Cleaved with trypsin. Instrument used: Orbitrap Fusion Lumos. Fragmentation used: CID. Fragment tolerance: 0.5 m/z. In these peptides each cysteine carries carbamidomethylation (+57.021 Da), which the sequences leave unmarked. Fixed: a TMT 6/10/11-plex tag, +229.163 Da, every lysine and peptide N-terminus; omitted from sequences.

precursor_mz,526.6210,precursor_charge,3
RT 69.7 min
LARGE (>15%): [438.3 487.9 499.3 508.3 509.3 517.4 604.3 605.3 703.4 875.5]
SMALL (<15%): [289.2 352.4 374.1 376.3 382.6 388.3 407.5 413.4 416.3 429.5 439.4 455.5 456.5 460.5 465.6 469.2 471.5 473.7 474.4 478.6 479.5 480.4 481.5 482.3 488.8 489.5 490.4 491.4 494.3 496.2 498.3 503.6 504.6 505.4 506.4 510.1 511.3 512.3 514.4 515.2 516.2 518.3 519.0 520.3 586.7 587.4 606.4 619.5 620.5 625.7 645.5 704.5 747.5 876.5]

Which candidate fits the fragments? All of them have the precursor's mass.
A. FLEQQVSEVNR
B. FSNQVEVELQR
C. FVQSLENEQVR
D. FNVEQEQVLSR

A, i.e. FLEQQVSEVNR. b and y ions matched in the spectrum: 12 for A, 1 for B, 3 for C and 3 for D.

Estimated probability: 0.99
Identified fragments: 487.9 b6 2+, 604.3 y5, 438.3 b5 2+, 517.4 y4, 703.4 y6, 499.3 y4-H2O, 605.3 y5 iso1, 875.5 b5, 490.4 b2, 619.5 b3, 388.3 y3, 518.3 y4 iso1, 352.4 y6 2+, 416.3 y7 2+, 704.5 y6 iso1, 747.5 b4, 876.5 b5 iso1, 480.4 y8 2+, 620.5 b3 iso1, 289.2 y2